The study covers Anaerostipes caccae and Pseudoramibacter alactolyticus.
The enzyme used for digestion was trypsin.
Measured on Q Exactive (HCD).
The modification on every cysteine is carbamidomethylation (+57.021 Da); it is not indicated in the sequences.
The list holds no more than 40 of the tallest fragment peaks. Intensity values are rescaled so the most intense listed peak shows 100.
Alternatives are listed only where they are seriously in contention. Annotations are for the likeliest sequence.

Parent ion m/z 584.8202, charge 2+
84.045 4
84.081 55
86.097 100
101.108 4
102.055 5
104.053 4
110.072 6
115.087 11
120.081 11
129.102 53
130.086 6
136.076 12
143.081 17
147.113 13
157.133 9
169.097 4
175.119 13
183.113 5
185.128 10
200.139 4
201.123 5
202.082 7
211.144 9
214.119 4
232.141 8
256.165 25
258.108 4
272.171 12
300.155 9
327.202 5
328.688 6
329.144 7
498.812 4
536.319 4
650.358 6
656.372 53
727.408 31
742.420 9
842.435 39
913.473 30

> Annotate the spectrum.
- 175.119: y1+ +R
- 232.141: y2+ +G
- 656.372: y6+
- 328.688: y6++
- 727.408: y7+ +A
- 842.435: y8+ +D
- 913.473: y9+ +A
- 143.081: b2+ +AA
- 256.165: b3+ +L
- 327.202: b4+ +A
- 115.087: a2+
- 157.133: int(AL-CO)
- 169.097: int(AP)
- 185.128: int(AL)
- 258.108: int(ADA)
- 300.155: int(LAD)
- 84.045: Imm-E-H2O
- 86.097: Imm-L/I
- 102.055: Imm-E

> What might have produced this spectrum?
AALADAPVVEGR
ID confidence: confident, 99%

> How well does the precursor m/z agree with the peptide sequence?
By calculation the m/z is 584.8197, which means an error of +0.9 ppm.